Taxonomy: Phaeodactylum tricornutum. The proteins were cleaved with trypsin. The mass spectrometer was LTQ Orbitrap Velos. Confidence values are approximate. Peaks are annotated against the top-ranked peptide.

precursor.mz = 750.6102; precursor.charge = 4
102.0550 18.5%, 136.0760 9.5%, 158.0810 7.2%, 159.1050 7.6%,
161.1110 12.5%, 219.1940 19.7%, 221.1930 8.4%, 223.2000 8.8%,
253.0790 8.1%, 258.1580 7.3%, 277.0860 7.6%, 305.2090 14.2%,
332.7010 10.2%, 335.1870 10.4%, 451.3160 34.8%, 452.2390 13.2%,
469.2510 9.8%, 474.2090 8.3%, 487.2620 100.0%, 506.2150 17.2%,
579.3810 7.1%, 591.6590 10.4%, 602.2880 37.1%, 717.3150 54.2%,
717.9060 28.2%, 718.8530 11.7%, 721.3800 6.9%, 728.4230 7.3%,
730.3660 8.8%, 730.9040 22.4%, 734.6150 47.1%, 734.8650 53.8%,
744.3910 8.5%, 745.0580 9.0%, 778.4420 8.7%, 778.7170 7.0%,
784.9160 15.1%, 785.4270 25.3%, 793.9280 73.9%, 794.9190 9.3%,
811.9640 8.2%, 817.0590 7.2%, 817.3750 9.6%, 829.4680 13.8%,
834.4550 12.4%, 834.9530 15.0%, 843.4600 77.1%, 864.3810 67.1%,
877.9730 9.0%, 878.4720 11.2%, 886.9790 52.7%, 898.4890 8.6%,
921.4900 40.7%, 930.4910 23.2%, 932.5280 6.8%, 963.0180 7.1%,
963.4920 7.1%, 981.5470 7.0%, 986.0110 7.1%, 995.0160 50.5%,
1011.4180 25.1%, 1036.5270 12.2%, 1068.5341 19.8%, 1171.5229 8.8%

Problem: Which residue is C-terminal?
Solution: It is arginine (R).

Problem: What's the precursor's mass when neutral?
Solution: Take the m/z, subtract 1.00728, multiply what remains by 4, and you get 2998.412 Da.

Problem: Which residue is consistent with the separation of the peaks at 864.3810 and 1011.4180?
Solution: The gap is 147.0370, which matches methionine (M) with oxidation, residue mass 147.0354.

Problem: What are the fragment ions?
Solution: 487.2620: y4 | 602.2880: y5 +D | 717.3150: y6 +D | 864.3810: y7 +F | 1011.4180: y8 +M[+15.9949] | 506.2150: y8^2 | 778.4420: b4 | 793.9280: b11^2 | 843.4600: b12^2 +V | 886.9790: b13^2 +S | 930.4910: b14^2 +S | 995.0160: b15^2 +E | 1068.5341: b16^2 +M[+15.9949] | 258.1580: y2-H2O | 469.2510: y4-H2O | 784.9160: b11-H2O^2 | 834.4550: b12-H2O^2 | 834.9530: b12-NH3^2 | 877.9730: b13-H2O^2 | 878.4720: b13-NH3^2 | 921.4900: b14-H2O^2 | 986.0110: b15-H2O^2 | 734.6150: precursor-CH4SO^4 | 277.0860: internal-EM[+15.9949] | 102.0550: immonium E | 734.8650: precursor-CH4SO^4+i

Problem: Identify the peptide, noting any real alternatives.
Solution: [+304.2054]-M[+15.9949]IVNPPRIEESVSSEM[+15.9949]FDDPNTR (confidence 0.99)

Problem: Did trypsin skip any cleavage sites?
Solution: No cut occurred after R7, so the count is 1.

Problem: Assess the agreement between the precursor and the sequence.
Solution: Using the theoretical m/z of 750.6152, one obtains an error of -6.7 ppm.